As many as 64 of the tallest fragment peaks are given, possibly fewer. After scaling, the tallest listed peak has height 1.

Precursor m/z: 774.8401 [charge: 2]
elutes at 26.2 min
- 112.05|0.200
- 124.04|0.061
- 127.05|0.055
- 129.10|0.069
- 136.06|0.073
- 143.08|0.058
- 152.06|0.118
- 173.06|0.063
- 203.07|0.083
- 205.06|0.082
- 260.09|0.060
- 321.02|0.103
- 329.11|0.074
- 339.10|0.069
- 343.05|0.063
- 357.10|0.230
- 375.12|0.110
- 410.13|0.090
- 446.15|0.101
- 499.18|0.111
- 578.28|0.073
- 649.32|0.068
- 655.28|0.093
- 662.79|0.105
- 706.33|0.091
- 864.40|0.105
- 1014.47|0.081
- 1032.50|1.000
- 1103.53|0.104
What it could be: {"N[Deamidated]GSDAAPASAGAATSDGK": 0.98}
Mods: deamidation on N1
Monoisotopic mass: 1547.6700 Da
Explained intensity: 67%
Cleavages seen: 9 of 17
Protein: Coronin (coro, A0A0B4KEJ7)
Order not fixed by the main ion series: N1-G2, P7-A8, S9-A10, A13-K18
Explained peaks:
| m/z | ion |
|---|---|
| 1032.50 | y12 |
| 357.10 | b4-H2O |
| 499.18 | b6-H2O |
| 375.12 | b4 |
| 864.40 | y10 |
| 1103.53 | y13 |
| 446.15 | b5 |
| 706.33 | y8 |
| 203.07 | SD internal |
| 1014.47 | y12-H2O |
| 578.28 | y6 |
| 129.10 | y1-H2O |
| 649.32 | y7 |
| 173.06 | b2 |
| 260.09 | b3 |
| 143.08 | AA internal |

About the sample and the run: Derived from Drosophila melanogaster. Protease for the digest: trypsin. Setup: Q Exactive, HCD.